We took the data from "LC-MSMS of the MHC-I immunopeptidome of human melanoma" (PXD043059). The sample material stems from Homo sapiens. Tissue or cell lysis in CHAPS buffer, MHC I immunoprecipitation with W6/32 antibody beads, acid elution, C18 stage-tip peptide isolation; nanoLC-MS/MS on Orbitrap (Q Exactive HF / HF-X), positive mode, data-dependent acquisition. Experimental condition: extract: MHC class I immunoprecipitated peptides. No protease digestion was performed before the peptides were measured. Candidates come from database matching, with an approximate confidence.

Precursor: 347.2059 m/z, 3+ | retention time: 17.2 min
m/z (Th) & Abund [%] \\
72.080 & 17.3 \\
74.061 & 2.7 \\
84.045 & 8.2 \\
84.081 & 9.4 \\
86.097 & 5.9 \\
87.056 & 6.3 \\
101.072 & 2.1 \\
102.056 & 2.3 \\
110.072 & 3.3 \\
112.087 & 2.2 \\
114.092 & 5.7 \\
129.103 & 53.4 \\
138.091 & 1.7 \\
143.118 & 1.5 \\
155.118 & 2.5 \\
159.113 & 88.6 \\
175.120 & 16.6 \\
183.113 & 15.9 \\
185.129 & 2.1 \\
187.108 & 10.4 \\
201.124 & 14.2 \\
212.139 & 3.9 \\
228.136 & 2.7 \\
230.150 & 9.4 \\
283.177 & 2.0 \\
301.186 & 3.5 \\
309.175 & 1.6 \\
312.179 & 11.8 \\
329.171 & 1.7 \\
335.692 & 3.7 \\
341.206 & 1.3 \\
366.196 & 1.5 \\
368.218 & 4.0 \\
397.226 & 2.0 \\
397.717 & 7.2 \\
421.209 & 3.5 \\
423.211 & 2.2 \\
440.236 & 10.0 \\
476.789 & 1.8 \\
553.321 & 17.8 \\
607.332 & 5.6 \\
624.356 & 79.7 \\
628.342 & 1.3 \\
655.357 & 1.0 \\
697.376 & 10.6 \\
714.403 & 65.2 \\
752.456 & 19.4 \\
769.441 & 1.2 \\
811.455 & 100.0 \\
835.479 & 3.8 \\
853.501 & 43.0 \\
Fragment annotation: {"immonium V": 72.080, "immonium T": 74.061, "immonium Q-17": 84.045, "immonium K-17": 84.081, "immonium L/I": 86.097, "immonium Q": 101.072, "immonium H": 110.072, "immonium R-17": 112.087, "a2": 159.113, "y1": 175.120, "internal VT-18": 183.113, "internal AL": 185.129, "b2": 187.108, "internal VT": 201.124, "internal TK-18": 212.139, "internal TK": 230.150, "internal TKA-18": 283.177, "internal TKA": 301.186, "y2": 312.179, "precursor-18^3+": 341.206, "y6-17^2+": 368.218, "y3-17": 423.211, "y3": 440.236, "y8^2+": 476.789, "y4": 553.321, "y5-17": 607.332, "y5": 624.356, "y6": 752.456, "y7": 853.501}
Interpretation: SVTKALQHR (almost certain, 99%)
Modified residues: none
Formula: C44H78N16O13
Calculated mass: 1038.5934 Da
Precursor mass error: +2.3 ppm
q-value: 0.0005
Species: Homo sapiens
Stretches of unproven order: none